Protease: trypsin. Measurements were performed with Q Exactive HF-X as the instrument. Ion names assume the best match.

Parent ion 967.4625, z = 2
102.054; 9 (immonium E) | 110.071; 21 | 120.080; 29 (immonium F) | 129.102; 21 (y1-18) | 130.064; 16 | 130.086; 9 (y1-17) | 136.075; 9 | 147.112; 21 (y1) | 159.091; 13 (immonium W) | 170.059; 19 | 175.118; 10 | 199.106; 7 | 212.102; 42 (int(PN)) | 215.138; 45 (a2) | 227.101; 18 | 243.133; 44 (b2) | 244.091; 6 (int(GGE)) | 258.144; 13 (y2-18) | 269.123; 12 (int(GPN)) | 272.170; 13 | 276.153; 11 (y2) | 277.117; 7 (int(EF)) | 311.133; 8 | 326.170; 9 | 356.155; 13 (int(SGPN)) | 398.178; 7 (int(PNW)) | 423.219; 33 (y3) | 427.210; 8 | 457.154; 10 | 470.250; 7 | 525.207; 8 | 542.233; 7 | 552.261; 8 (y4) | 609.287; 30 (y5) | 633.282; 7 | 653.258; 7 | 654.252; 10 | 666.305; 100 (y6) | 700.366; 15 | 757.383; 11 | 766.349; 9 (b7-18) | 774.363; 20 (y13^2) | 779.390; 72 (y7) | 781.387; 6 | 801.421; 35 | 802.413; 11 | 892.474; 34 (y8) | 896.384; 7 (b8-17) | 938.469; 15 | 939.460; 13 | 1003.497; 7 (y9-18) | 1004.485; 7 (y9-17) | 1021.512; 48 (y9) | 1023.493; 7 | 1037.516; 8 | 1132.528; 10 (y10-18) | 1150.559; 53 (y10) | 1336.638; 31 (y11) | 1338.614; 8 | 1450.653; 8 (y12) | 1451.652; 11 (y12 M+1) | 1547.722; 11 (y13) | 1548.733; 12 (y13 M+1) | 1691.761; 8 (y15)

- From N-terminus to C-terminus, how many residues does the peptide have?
  Its length is 17 residues.

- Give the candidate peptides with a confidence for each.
  IESGPNWEEILGGEFEK
Reliability: 99%

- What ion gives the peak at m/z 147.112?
  m/z 147.112: y1, the last residue (K), charge 1+.

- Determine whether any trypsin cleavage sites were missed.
  None.

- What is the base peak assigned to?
  What appears at m/z 666.305 is y6, namely the last 6 residues (GGEFEK), charge 1+.